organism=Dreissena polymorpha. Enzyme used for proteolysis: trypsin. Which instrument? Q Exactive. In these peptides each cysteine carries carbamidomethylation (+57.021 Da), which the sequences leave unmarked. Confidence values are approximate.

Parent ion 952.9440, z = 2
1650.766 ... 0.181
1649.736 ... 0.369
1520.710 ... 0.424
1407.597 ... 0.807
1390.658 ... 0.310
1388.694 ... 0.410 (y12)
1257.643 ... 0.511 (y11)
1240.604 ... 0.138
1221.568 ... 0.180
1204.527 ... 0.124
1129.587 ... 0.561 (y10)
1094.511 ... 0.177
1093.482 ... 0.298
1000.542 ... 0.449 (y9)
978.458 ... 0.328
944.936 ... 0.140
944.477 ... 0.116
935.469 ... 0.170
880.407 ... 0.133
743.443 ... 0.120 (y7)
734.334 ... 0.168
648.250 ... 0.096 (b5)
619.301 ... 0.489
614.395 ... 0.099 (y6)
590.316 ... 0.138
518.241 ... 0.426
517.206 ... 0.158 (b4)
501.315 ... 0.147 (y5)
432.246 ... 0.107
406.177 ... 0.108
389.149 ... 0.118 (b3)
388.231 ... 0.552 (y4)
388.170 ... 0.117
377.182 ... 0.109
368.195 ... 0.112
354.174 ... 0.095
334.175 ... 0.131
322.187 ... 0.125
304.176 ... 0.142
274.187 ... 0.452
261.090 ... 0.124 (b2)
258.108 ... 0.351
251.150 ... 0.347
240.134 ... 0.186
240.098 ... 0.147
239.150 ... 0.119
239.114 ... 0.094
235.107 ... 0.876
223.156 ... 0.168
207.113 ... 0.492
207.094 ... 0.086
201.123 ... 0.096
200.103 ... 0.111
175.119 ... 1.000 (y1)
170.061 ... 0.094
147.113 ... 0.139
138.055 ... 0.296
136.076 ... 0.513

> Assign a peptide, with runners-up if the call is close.
MEQQMQEQEELIAAAR
Probability: 0.99
Runners-up: none
Likely interfering peptide: KQELGEQDMIDELSDR (2+), giving 619.30 (y5) | 734.33 (y6) | 978.46 (y8) | 1093.48 (y9) | 1407.60 (y12) | 1649.74 (y14)